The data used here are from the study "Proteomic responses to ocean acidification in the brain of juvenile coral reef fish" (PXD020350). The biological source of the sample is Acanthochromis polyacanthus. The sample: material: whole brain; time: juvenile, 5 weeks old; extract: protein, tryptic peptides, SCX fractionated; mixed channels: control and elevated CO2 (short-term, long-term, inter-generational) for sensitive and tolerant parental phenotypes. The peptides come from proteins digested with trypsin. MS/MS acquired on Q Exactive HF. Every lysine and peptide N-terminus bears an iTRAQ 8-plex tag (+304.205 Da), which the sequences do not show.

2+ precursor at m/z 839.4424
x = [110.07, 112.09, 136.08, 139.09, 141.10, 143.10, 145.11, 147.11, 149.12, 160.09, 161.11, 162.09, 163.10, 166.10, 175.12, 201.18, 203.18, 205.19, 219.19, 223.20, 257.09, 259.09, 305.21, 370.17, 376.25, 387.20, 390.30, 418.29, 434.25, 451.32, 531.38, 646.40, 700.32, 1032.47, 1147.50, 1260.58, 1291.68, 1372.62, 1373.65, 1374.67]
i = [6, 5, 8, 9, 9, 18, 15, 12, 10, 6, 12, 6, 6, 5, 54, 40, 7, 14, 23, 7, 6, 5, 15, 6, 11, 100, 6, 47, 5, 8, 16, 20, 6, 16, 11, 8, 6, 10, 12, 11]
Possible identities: {"LIN(+0.98)ANFPTDPDR": "99%"}
Modifications: deamidation on N3; Theoretical neutral mass: 1676.8677 Da; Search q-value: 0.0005; From protein: S-formylglutathione hydrolase (A0A3Q1EC95); Protein's organism: Acanthochromis polyacanthus
Marked peaks: 112.09 -> immonium R-NH3; 175.12 -> y1; 305.21 -> tag ion; 370.17 -> y3-NH3; 387.20 -> y3; 390.30 -> a1; 418.29 -> b1; 531.38 -> b2; 646.40 -> b3; 700.32 -> y6; 1032.47 -> y9; 1147.50 -> y10; 1260.58 -> y11; 1291.68 -> b9